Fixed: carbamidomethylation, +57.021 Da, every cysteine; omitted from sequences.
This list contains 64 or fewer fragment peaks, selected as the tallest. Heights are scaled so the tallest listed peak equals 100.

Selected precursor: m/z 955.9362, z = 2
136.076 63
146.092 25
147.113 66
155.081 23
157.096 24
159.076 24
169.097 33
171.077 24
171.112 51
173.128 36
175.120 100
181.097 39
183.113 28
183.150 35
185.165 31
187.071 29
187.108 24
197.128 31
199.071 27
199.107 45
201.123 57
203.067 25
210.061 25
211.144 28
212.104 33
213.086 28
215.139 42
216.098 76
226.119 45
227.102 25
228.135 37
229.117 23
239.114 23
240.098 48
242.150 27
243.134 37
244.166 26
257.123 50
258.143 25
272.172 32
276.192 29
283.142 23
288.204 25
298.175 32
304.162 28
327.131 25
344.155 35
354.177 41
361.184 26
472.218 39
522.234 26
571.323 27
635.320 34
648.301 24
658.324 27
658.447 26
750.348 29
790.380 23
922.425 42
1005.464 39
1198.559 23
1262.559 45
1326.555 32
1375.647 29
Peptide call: SQQQLEQM[Oxidation]TADLAM[Oxidation]ER
Reliability: 0.99
Also possible: none close
Mods: oxidation on M8 and oxidation on M14
Chemical formula: C75H127N23O31S2
Intensity explained: 27%
Protein match: Non-muscle myosin heavy chain II (nmy-2, Q22869)
Protein positions: 1769-1784
Species: Caenorhabditis elegans
Precursor neutral mass: 1909.858 Da
Stretches of unproven order: S1-Q2, E6-M8, T9-A10, A13-M14
Marked peaks: y1 (175.120); b2 (216.098); y8 (922.425); b4 (472.218); y9-CH4SO (1005.464); b3 (344.155); y5 (635.320); y11 (1326.555); y6 (750.348); y12-CH4SO (1375.647); y2 (304.162); y5-CH4SO (571.323); b2-NH3 (199.071); y4 (522.234); b3-NH3 (327.131)

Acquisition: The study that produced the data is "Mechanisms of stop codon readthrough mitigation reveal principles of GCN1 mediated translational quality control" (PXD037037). Species in the dataset: Caenorhabditis elegans and Homo sapiens. The proteins were cleaved with trypsin. The instrument was Q Exactive HF, and the fragmentation method was HCD.